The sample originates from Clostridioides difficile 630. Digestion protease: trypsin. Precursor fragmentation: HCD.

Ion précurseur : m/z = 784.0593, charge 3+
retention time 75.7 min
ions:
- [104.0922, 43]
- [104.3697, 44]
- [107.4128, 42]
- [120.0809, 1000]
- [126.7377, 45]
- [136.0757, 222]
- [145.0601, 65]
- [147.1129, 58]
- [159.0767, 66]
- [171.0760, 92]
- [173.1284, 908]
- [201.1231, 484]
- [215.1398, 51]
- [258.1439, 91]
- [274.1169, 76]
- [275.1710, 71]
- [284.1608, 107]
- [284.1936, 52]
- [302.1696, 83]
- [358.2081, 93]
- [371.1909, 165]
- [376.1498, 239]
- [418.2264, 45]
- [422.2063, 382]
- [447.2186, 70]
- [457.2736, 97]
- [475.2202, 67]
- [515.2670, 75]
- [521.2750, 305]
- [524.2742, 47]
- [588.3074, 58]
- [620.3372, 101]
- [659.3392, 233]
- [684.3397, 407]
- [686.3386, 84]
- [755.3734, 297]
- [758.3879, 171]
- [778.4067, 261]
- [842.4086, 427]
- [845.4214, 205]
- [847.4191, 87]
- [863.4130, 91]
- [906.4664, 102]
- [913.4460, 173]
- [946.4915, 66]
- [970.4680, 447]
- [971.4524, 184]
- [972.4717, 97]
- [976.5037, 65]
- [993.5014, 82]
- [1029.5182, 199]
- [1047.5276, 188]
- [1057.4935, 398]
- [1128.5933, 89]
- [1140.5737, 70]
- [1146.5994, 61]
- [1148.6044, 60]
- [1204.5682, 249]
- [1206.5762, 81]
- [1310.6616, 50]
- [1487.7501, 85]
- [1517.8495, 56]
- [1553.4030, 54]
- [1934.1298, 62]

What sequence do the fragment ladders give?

Converting the precursor at m/z 784.0593 (3+) to neutral mass gives 2349.156 Da.

y series read C-terminus first; origin at water plus a proton (19.018):
y1 147.1129: +128.0951 = K
y2 275.1710: +128.0581 = Q
y3 422.2063: +147.0353 = M(+15.99)
y4 521.2750: +99.0687 = V
y5 684.3397: +163.0647 = Y
y6 755.3734: +71.0337 = A
y7 842.4086: +87.0352 = S
y8 913.4460: +71.0374 = A
y9 970.4680: +57.0220 = G
y10 1057.4935: +87.0255 = S
y11 1204.5682: +147.0747 = F
y? 1487.7501: +283.1819 = a stretch of undetermined residues
From the last y ion up to MH+: 862.41 = a stretch of undetermined residues

The b series is read from the N-terminus and starts from a proton (1.007):
b2 201.1231: +200.1158 = maybe L/I + S, or T + V; order not shown
b3 302.1696: +101.0465 = T
b? 863.4130: +561.2434 = a stretch of undetermined residues
b? 976.5037: +113.0907 = L/I
b? 1047.5276: +71.0239 = A
b? 1146.5994: +99.0718 = V

So far the sequence reads <gap 200.1158>T<gap 561.2434>LAVFSGASAYVM[+15.9949]QK, with masses in place of the unread parts. Leu and Ile weigh the same, so both are written L.

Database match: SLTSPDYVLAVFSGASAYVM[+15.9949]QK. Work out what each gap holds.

The gap of 200.1158 is SL, calculated 200.116.
The gap of 561.2434 is SPDYV, calculated 561.243.
Its calculated mass is 2349.156 Da, and the precursor gives 2349.156.

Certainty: 99%
Fragment annotation: F immonium 120.0809 | a2 173.1284 | b2 201.1231 | y9 970.4680 | y7 842.4086 | y5 684.3397 | y10 1057.4935 | y3 422.2063 | y4 521.2750 | y6 755.3734 | y7-CH4SO 778.4067 | y11 1204.5682 | int PDY 376.1498 | int PDYVLA 659.3392 | Y immonium 136.0757 | b10-H2O 1029.5182 | b10 1047.5276 | y8 913.4460 | b4-H2O 371.1909 | b3-H2O 284.1608 | y9-CH4SO 906.4664 | y5-CH4SO 620.3372 | y18-H2O++ 972.4717 | y4-CH4SO 457.2736 | y3-CH4SO 358.2081 | y2-NH3 258.1439 | b8 863.4130 | b11-H2O 1128.5933 | y14 1487.7501 | b3 302.1696 | y10-CH4SO 993.5014 | y2 275.1710 | y11-CH4SO 1140.5737 | int PDYV 475.2202 | int AS 159.0767 | b9 976.5037 | int SG 145.0601 | b11 1146.5994 | y1 147.1129 | int LT 215.1398